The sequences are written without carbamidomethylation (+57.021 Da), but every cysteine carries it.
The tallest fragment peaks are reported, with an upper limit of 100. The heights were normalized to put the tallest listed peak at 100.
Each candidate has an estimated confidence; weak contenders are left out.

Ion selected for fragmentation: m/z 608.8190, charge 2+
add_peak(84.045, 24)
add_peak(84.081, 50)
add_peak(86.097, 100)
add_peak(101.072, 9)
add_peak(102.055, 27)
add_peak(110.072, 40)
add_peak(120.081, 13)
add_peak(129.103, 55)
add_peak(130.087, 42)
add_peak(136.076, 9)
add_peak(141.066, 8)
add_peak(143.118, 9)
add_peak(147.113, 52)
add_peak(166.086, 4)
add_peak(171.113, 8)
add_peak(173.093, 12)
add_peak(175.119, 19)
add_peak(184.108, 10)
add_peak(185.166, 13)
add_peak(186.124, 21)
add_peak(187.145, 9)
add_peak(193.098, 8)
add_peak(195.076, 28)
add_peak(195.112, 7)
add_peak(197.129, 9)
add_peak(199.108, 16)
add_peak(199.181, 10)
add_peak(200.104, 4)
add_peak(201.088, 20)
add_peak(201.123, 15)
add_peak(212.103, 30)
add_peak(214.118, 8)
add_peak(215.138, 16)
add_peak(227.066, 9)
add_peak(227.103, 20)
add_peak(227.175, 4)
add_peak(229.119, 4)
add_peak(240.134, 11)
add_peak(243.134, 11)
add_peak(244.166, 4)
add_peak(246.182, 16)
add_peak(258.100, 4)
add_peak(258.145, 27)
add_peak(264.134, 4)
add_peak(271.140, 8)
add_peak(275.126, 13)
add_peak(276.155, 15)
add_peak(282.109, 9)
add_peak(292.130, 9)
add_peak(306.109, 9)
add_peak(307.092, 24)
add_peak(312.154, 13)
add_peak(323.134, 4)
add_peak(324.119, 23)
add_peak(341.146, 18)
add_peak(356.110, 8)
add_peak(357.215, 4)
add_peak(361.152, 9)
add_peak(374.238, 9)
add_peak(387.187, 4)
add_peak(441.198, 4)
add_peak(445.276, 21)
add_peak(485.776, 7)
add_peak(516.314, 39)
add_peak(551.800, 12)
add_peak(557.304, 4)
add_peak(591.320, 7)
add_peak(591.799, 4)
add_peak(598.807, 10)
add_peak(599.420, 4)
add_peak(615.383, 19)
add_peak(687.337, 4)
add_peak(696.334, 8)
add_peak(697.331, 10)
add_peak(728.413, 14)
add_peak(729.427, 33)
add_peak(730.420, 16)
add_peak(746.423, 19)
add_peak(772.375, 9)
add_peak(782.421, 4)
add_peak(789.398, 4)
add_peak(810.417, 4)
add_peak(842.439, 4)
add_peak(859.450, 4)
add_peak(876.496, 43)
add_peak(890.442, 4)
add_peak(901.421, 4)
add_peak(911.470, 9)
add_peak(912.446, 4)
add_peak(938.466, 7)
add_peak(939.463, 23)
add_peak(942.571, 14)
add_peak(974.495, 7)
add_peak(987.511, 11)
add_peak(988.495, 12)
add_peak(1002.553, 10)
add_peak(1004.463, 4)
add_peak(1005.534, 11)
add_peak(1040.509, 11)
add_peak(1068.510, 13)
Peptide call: NPEFNVAAQVK
Reliability: 99%
Bonds covered: 10 of 10
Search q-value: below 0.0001
Source protein: Imaginal disk growth factor 6 (Idgf6, Q23997)
Residues: 280-290
Measured neutral mass: 1215.623 Da
Order taken from the database: none
Matched peaks:
y1 147.113
y2 246.182
y3 374.238
y4 445.276
y5 516.314
y6 615.383
y7 729.427
y8 876.496
y9 1005.534
y10^2 551.800
b2 212.103
b3 341.146
y1-18 129.103
y1-17 130.087
y3-17 357.215
b2-17 195.076
b3-18 323.134
b3-17 324.119
a2 184.108
int. AAQ 271.140
E-18 immonium 84.045
K-17 immonium 84.081
Q immonium 101.072
E immonium 102.055
F immonium 120.081

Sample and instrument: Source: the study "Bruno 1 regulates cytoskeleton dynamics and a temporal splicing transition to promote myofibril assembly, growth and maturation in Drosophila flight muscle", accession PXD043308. Biological source: Drosophila melanogaster. Experimental condition: material: flight muscle. Proteolytic enzyme: trypsin. MS instrument: Q Exactive HF | fragmentation: HCD.